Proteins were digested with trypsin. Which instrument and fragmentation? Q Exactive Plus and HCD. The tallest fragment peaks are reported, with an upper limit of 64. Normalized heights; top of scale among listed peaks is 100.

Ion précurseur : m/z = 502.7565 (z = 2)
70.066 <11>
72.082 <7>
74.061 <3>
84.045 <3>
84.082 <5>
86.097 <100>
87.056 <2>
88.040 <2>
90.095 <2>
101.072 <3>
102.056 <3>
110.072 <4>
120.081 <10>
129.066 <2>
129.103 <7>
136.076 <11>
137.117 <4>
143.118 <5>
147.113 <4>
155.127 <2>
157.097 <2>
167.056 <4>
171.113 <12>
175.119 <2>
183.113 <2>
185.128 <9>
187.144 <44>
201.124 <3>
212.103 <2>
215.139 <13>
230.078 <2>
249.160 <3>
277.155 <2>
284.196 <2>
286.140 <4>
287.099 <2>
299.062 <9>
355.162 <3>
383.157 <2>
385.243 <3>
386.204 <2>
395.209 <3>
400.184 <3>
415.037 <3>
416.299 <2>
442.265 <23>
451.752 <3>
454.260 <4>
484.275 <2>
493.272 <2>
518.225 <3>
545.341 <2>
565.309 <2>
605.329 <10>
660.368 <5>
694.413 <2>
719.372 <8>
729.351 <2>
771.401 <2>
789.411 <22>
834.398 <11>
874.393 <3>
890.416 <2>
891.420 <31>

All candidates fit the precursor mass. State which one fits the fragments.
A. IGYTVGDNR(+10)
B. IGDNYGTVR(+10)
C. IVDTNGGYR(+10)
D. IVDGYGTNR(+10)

Candidate B: IGDNYGTVR(+10).

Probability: 0.99
Ion assignments:
imm. L/I 86.097
y8 891.420
y4 442.265
b2 171.113
imm. Y 136.076
y7 834.398
y5 605.329
y1 185.128
y6 719.372
imm. V 72.082
a2 143.118
b3 286.140
y8-NH3 874.393
internal TV 201.124
imm. T 74.061
y3 385.243
b4 400.184
y2 284.196
internal DN 230.078
b4-NH3 383.157
internal TV-H2O 183.113
imm. N 87.056
imm. D 88.040
internal GDN 287.099